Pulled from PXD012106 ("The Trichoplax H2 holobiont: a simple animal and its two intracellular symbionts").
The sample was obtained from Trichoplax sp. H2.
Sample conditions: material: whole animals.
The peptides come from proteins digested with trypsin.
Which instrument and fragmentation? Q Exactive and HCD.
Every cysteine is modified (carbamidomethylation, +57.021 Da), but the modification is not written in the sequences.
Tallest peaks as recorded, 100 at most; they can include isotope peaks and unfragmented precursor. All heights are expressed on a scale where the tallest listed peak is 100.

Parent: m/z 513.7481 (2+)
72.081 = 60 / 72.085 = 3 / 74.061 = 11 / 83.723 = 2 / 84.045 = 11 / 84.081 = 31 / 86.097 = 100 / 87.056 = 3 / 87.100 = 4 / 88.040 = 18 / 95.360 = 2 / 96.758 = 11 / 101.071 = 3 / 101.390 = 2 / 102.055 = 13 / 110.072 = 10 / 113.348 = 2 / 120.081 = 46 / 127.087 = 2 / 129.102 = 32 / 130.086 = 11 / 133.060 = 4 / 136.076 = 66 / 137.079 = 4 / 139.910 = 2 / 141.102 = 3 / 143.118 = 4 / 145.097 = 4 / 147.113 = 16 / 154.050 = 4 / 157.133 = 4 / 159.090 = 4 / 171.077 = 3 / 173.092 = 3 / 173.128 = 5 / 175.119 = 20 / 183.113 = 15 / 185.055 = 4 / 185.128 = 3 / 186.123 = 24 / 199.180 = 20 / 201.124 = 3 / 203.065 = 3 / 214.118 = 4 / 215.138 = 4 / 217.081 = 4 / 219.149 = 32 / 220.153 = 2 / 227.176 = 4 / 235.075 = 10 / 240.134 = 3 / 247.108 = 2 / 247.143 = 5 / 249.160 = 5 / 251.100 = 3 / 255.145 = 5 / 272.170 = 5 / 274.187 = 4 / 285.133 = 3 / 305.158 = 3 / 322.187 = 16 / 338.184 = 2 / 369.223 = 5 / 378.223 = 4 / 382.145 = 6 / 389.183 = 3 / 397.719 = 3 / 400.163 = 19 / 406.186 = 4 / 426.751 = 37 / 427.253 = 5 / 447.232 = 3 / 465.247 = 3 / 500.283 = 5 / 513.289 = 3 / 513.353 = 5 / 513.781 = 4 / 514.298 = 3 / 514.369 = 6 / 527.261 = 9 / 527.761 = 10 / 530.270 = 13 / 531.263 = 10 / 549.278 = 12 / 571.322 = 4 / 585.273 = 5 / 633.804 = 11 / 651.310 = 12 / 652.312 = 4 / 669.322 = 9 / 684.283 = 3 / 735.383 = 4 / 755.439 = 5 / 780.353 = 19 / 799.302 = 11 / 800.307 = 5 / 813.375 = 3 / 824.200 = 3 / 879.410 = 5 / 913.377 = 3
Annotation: 175.119: y(1), 272.170: y(2), 651.310: y(5), 780.353: y(6), 879.410: y(7), 247.143: b(2), 255.145: y(2)-NH3, 219.149: a(2), 72.081: imm(V), 84.045: imm(E-H2O), 102.055: imm(E), 120.081: imm(F), 136.076: imm(Y), 137.079: imm(Y) M+1, 220.153: a(2) M+1, 652.312: y(5) M+1
Best candidate: FVEEYSPR (0.95)
Formula: C47H67N11O15; Error: -0.2 ppm; Share of listed intensity explained: 31%; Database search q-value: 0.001; Protein: DNA replication licensing factor MCM6 (TRIADDRAFT_31010, B3S8M6); Location: 402-409